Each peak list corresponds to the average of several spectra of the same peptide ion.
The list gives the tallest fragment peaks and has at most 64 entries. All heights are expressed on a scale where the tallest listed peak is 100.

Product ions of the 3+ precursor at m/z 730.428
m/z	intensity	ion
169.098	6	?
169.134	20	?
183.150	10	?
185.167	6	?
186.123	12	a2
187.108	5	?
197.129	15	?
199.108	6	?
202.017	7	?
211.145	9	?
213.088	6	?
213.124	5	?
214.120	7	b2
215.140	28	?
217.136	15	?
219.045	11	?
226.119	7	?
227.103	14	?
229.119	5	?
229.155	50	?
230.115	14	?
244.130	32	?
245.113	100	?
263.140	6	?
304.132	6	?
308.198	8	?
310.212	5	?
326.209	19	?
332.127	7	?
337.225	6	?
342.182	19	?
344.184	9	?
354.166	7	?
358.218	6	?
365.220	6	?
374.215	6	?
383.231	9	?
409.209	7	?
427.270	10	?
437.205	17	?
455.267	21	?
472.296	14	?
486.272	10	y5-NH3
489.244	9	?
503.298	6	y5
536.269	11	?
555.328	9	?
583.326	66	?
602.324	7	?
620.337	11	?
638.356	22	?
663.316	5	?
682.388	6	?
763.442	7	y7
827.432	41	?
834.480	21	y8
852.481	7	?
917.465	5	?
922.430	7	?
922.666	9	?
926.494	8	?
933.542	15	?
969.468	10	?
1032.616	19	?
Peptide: NVIFSPLSISIALAFLSLGAR
Posterior probability: 60%

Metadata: Species of origin: Escherichia coli. The fragments were produced by HCD.